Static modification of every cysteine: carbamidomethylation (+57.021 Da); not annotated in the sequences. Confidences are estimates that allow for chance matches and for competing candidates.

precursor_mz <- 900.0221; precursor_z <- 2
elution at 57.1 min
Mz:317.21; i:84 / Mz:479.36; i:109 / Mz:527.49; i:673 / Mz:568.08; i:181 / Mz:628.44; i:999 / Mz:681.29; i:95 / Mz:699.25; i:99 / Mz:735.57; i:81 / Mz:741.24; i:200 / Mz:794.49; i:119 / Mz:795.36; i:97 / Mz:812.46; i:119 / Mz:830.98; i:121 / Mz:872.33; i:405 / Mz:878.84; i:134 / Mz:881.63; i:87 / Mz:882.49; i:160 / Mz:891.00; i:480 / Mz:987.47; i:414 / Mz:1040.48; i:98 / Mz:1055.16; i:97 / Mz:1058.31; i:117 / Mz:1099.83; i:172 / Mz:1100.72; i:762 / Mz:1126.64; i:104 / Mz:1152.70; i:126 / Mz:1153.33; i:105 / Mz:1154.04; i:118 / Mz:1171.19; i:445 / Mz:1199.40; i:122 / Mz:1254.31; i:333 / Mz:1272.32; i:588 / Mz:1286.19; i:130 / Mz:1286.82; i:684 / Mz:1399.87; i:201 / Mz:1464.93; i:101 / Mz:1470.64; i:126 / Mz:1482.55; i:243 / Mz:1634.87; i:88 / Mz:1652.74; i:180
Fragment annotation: 317.21 is y3 +GIK | 527.49 is y5 +PI | 628.44 is y6 +T | 741.24 is y7 +I | 872.33 is y8 +M | 987.47 is y9 +D | 1100.72 is y10 +I | 1199.40 is y11 +V | 1286.82 is y12 +S | 1399.87 is y13 +I | 1470.64 is y14 +A | 699.25 is b7 | 812.46 is b8 +I | 1058.31 is b10 +DM | 1171.19 is b11 +I | 1272.32 is b12 +T | 1482.55 is b14 +PI | 1652.74 is b16 +GI | 681.29 is b7-H2O | 794.49 is b8-H2O | 1040.48 is b10-H2O | 1153.33 is b11-H2O | 1634.87 is b16-H2O | 891.00 is precursor-H2O²⁺
ID: QSLAISVIDMITPIGIK
How sure: very strong
Runners-up: -
Modifications: none | Error: +1.2 ppm | Backbone bonds with an ion: 12 of 16 | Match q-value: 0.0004 | Residues whose order the peaks leave open: Q1-L3, P13-I14, G15-I16

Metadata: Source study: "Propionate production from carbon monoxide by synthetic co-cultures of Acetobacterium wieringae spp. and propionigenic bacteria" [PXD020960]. The study's record names Acetobacterium wieringae and Anaerotignum neopropionicum DSM 3847. The study asks how a synthetic co-culture of the carboxydotrophic acetogen Acetobacterium wieringae strain JM and the propionigenic Anaerotignum neopropionicum converts carbon monoxide into propionate. Co-cultures grown on CO with acetate were sampled for proteomics at the acetogenic phase (day 4) and at later propionigenic phases (days 11 and 15); gel lanes were cut into slices and measured separately. Recorded for this sample: strain: Acetobacterium wieringae strain JM + Anaerotignum neopropionicum DSM 3847; material: cell pellet; treatment: carbon monoxide with 20 mM acetate; medium: basal medium with 1 mM formate, 0.1 g/L yeast extract, 20 mM acetate, CO/N2/CO2 (50:30:20) headspace; time: day 4; extract: SDS lysate, in-gel trypsin digest; fraction: gel slice 2. Proteolysis: trypsin. Precursors were fragmented using CID; instrument: LTQ Orbitrap. Fragments were measured at unit resolution, so match them within 0.5 m/z.